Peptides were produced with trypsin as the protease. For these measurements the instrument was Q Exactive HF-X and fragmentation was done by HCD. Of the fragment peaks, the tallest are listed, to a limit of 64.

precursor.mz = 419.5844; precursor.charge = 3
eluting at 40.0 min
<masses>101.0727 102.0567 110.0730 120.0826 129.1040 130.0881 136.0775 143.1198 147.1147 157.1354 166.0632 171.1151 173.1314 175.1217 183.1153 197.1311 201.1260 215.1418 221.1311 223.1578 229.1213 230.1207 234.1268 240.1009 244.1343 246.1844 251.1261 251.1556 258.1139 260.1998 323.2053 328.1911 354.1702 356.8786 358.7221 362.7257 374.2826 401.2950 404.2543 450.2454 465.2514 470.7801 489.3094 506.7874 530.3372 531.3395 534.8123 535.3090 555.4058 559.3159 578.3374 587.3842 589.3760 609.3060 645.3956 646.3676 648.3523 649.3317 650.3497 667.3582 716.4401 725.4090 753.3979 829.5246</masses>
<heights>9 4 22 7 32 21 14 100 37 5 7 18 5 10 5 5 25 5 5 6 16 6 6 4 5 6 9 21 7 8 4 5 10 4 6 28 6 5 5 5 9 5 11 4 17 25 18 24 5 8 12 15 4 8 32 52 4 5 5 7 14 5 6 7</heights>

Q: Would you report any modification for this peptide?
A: No reportable modification.

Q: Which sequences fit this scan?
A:
1. GIQELAGVDKVK (0.99)

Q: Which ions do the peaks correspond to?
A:
mz,ion
147.11,y1
246.18,y2
374.28,y3
489.31,y4
645.40,y6
323.21,y6 2+
716.44,y7
358.72,y7 2+
829.52,y8
171.12,b2
129.10,y1-H2O
130.09,y1-NH3
470.78,y9-H2O 2+
534.81,y10-H2O 2+
535.31,y10-NH3 2+
143.12,a2
101.07,imm. Q
102.06,imm. E

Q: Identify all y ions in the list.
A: y1, y2, y3, y4, y6, y7 and y8.